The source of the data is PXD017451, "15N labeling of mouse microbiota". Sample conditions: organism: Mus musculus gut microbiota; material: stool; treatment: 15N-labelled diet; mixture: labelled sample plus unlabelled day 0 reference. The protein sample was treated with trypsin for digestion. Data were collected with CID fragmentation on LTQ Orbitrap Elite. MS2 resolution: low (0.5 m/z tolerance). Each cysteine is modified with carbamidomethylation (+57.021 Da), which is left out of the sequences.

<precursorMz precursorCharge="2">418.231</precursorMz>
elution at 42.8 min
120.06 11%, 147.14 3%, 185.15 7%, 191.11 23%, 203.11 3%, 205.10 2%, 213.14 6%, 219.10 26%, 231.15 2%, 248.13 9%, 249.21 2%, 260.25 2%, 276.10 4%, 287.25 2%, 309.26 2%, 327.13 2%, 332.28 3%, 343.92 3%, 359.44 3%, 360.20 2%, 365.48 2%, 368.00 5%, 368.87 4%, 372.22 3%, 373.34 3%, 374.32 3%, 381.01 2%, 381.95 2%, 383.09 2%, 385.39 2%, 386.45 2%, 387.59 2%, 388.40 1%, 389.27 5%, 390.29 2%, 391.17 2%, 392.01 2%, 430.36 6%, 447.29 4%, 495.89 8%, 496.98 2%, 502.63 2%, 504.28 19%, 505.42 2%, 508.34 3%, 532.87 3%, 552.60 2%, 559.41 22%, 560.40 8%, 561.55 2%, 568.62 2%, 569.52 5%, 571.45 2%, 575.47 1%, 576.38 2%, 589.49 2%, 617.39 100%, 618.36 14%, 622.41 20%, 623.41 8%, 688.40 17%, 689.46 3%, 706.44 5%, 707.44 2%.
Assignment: unidentified